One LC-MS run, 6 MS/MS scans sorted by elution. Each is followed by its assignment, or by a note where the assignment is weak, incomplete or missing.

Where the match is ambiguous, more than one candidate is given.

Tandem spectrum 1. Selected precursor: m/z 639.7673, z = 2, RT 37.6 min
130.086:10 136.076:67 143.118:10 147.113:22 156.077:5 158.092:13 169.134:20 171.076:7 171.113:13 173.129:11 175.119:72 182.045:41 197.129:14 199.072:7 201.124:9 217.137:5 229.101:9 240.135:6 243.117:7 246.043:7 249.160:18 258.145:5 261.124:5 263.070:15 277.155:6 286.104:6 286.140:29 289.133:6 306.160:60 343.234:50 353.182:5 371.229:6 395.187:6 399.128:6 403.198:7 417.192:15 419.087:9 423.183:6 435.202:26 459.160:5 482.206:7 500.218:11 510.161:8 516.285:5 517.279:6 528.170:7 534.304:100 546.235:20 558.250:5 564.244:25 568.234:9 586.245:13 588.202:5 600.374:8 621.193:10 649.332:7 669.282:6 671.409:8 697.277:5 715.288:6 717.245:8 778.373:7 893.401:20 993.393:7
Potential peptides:
  LGDLYEEEMR with an aluminium ion in place of three protons (+23.958 Da) (unlocalised) (probable)
Explained peaks: {"y1+": 175.119, "y2+": 306.160, "y3+": 435.202, "y4+": 564.244, "y5+": 717.245, "y7+": 993.393, "b2+": 171.113, "b3+": 286.140, "b6+": 715.288, "y1-NH3+": 158.092, "y2-NH3+": 289.133, "y3-H2O+": 417.192, "y4-H2O+": 546.235, "b6-H2O+": 697.277, "a2+": 143.118, "a3+": 258.145, "int. LY-CO": 249.160, "int. LY": 277.155, "immonium Y": 136.076}

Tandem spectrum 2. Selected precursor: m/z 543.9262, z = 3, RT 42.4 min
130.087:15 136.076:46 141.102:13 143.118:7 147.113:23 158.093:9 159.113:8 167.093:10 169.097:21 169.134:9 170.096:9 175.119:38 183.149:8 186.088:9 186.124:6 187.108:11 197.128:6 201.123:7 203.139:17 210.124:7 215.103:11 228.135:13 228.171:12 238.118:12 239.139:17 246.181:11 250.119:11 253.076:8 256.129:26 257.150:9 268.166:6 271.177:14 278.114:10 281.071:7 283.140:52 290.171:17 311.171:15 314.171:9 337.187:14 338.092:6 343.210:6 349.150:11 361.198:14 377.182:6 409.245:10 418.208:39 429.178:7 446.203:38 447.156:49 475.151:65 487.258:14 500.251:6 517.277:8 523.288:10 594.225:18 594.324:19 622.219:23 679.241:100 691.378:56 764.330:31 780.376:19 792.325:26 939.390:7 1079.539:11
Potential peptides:
  C[+39.9949]HGHFGLFPANYVK (favoured)
Explained peaks: {"y1+": 147.113, "y2+": 246.181, "y3+": 409.245, "y4+": 523.288, "y5+": 594.324, "y6+": 691.378, "b2+": 281.071, "b3+": 338.092, "b4+": 475.151, "b5+": 622.219, "b6+": 679.241, "b7+": 792.325, "b8+": 939.390, "y1-NH3+": 130.087, "y2-H2O+": 228.171, "a2+": 253.076, "a4+": 447.156, "a5+": 594.225, "a7+": 764.330, "int. PAN": 283.140, "int. ANY": 349.150, "int. NYV": 377.182, "int. PANY": 446.203, "immonium Y": 136.076}

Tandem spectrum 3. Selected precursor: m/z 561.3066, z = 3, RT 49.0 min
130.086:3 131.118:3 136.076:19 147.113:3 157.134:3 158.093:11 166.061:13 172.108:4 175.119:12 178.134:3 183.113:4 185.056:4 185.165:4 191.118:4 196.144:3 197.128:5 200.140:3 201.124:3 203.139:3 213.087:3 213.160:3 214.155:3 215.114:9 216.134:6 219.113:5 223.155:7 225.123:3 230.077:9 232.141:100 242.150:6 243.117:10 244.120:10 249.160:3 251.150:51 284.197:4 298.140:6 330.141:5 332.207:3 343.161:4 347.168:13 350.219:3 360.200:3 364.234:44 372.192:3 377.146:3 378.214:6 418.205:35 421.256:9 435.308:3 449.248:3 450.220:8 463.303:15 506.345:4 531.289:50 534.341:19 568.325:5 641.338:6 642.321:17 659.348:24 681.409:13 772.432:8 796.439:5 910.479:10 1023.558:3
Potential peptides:
  IHLVAFN[+0.9840]NLQLADGR (probable)
  IHLVAFNN[+0.9840]LQLADGR (outside chance)
Modifications: deamidation on N7
Explained peaks (top candidate): {"y1+": 175.119, "y2+": 232.141, "y3+": 347.168, "y4+": 418.205, "y5+": 531.289, "y6+": 659.348, "y7+": 772.432, "b2+": 251.150, "b3+": 364.234, "b4+": 463.303, "b5+": 534.341, "b6+": 681.409, "b7+": 796.439, "b8+": 910.479, "b9+": 1023.558, "y1-NH3+": 158.093, "y2-NH3+": 215.114, "y3-NH3+": 330.141, "y6-H2O+": 641.338, "y6-NH3+": 642.321, "a2+": 223.155, "a4+": 435.308, "a5+": 506.345, "int. LV-CO": 185.165, "int. AF-CO": 191.118, "int. LV": 213.160, "int. LQ-CO": 214.155, "int. AF": 219.113, "int. N[+0.9840]N": 230.077, "int. LQ": 242.150, "int. LVA": 284.197, "int. N[+0.9840]NL": 343.161, "int. HLV": 350.219, "int. FN[+0.9840]N": 377.146, "int. HLVA": 421.256}

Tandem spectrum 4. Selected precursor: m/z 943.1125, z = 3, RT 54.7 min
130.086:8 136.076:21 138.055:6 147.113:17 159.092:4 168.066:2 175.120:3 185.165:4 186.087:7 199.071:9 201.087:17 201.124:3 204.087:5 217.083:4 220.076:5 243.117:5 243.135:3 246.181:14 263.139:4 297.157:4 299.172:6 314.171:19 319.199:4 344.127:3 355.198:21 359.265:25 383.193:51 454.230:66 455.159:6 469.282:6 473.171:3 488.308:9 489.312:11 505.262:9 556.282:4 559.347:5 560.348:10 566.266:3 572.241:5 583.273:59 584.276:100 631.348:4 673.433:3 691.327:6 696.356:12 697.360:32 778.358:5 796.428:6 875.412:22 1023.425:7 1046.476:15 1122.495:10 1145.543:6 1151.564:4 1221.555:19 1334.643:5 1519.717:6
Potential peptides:
  C[+39.9949]ISEVQADHVVLGQYVGNPSGEGEATK (favoured)
Explained peaks: {"y1+": 147.113, "y3+": 319.199, "y5+": 505.262, "y7+": 691.327, "y8+": 778.358, "y9+": 875.412, "y11+": 1046.476, "y12+": 1145.543, "b3+": 344.127, "b4+": 473.171, "b5+": 572.241, "b9+": 1023.425, "b10+": 1122.495, "b11+": 1221.555, "b12+": 1334.643, "b14+": 1519.717, "y1-NH3+": 130.086, "b4-H2O+": 455.159, "int. VQA": 299.172, "immonium Y": 136.076}

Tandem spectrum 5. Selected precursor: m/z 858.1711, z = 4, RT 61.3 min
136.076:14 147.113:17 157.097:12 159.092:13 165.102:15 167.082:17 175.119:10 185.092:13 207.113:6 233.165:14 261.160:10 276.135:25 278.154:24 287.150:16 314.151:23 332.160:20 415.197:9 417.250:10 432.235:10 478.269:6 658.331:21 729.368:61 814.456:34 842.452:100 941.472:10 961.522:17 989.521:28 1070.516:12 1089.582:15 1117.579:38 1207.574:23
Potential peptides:
  [+57.0215]-FRAPEALFQPSFLGMESSGIHETTFNSIMK (uncertain)
Explained peaks: {"y1+": 147.113, "y2+": 278.154, "y4+": 478.269, "y8+": 941.472, "y9+": 1070.516, "y10+": 1207.574, "b3+": 432.235, "b5+": 658.331, "b6+": 729.368, "b7+": 842.452, "b8+": 989.521, "b9+": 1117.579, "a7+": 814.456, "a8+": 961.522, "a9+": 1089.582, "int. PS-CO": 157.097, "int. PS-H2O": 167.082, "int. PS": 185.092, "int. LF-CO": 233.165, "int. LF": 261.160, "int. FQ": 276.135, "int. PSF-H2O": 314.151, "int. PSF": 332.160}

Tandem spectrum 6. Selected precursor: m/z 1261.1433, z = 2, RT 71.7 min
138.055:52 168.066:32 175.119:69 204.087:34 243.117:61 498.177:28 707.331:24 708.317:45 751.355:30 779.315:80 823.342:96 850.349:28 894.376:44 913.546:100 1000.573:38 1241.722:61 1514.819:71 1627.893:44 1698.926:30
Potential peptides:
  VTASDPLDALGSEGALSPGGLTSLLR and an aluminium ion in place of three protons (+23.958 Da), position not fixed by the fragments (uncertain)
Explained peaks: {"y1+": 175.119, "y9+": 913.546, "y10+": 1000.573, "y13+": 1241.722, "y16+": 1514.819, "y17+": 1627.893, "y18+": 1698.926, "b5+": 498.177, "b7+": 708.317, "b8+": 823.342, "b9+": 894.376}

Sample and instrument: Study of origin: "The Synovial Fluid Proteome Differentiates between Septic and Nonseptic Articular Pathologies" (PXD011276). The material is from Equus caballus. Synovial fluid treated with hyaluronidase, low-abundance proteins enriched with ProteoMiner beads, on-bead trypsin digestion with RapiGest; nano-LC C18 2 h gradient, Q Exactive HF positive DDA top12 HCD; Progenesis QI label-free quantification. Conditions of this sample: material: synovial fluid; health: healthy; collection: post mortem, abattoir; extract: ProteoMiner low-abundance protein enrichment, on-bead tryptic digest. The digestion used trypsin.